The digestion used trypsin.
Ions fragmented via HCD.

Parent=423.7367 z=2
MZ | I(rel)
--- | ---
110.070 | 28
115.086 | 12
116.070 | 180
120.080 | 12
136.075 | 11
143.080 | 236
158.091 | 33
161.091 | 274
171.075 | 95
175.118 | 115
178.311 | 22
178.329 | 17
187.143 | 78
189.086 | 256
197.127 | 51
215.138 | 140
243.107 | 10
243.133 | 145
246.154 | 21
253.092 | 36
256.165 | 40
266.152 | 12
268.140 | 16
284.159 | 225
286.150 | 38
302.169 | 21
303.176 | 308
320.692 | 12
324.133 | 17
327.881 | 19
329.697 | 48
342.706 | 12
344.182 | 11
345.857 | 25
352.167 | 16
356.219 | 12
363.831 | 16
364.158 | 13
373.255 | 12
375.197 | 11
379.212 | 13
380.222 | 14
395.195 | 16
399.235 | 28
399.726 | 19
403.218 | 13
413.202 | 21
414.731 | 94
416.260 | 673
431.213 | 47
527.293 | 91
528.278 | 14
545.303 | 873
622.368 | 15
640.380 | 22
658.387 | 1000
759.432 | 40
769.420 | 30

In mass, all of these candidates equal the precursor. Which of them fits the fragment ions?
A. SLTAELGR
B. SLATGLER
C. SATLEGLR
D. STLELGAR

Option D.

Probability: 0.99
Peak labels: 158.091 y1-17 | 161.091 a2 | 171.075 b2-18 | 175.118 y1 | 187.143 int. TL-28 | 189.086 b2 | 197.127 int. TL-18 | 215.138 int. TL | 243.133 int. LE | 246.154 y2 | 284.159 b3-18 | 286.150 y3-17 | 302.169 b3 | 303.176 y3 | 320.692 y6-18^2 | 329.697 y6^2 | 344.182 int. TLE | 356.219 int. LEL | 380.222 y7^2 | 399.235 y4-17 | 403.218 a4 | 413.202 b4-18 | 414.731 precursor-18^2 | 416.260 y4 | 431.213 b4 | 527.293 y5-18 | 528.278 y5-17 | 545.303 y5 | 640.380 y6-18 | 658.387 y6 | 759.432 y7